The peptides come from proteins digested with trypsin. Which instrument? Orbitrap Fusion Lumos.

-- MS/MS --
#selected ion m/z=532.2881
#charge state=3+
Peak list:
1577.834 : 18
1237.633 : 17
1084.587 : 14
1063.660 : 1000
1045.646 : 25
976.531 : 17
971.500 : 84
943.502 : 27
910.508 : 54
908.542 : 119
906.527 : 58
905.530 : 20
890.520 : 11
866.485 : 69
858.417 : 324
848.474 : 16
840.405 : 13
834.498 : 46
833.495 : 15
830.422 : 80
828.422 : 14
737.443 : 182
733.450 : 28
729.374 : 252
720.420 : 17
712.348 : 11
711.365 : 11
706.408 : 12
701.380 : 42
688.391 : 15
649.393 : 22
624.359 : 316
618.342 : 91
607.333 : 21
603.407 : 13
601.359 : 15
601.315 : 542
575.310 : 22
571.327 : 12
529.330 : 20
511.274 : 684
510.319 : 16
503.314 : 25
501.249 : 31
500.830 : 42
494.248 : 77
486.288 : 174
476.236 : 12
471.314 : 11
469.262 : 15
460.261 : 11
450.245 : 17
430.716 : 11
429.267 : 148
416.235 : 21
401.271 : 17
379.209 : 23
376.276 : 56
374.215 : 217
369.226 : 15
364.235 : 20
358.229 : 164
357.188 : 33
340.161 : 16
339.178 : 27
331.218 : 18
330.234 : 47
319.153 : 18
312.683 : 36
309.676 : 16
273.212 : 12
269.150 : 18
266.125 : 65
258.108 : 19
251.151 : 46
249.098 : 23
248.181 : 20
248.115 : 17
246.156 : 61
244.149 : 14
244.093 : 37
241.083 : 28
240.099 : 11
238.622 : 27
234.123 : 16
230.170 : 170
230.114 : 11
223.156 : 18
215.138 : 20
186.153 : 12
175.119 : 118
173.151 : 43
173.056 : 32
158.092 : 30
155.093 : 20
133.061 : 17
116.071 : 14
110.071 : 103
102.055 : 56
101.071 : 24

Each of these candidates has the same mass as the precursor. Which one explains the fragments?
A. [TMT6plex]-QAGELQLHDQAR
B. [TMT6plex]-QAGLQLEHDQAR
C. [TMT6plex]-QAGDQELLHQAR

Candidate C: [TMT6plex]-QAGDQELLHQAR. b and y ions that find a matching peak: 7 for A, 7 for B and 18 for C.

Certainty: firm, 99%
Peak annotations:
Q immonium: 101.071
E immonium: 102.055
H immonium: 110.071
y1-NH3+: 158.092
internal GD: 173.056
y1+: 175.119
internal LH-CO: 223.156
internal QE-CO: 230.114
intact tag: 230.170
internal QE-H2O: 240.099
internal DQ: 244.093
y2+: 246.156
internal LH: 251.151
internal QE: 258.108
internal HQ: 266.125
y5++: 312.683
a1+: 330.234
y3-NH3+: 357.188
b1+: 358.229
internal LLH: 364.235
y6++: 369.226
y3+: 374.215
internal LHQ: 379.209
a2+: 401.271
b2+: 429.267
internal LHQA: 450.245
b3-NH3+: 469.262
b3+: 486.288
y4-NH3+: 494.248
y4+: 511.274
b4+: 601.315
y5-NH3+: 607.333
y5+: 624.359
a5+: 701.380
b5-H2O+: 711.365
b5-NH3+: 712.348
y6-NH3+: 720.420
b5+: 729.374
y6+: 737.443
a6+: 830.422
b6-H2O+: 840.405
y7-H2O+: 848.474
b6+: 858.417
y7+: 866.485
a7+: 943.502
b7+: 971.500
y8-H2O+: 976.531
b8+: 1084.587
y11+: 1237.633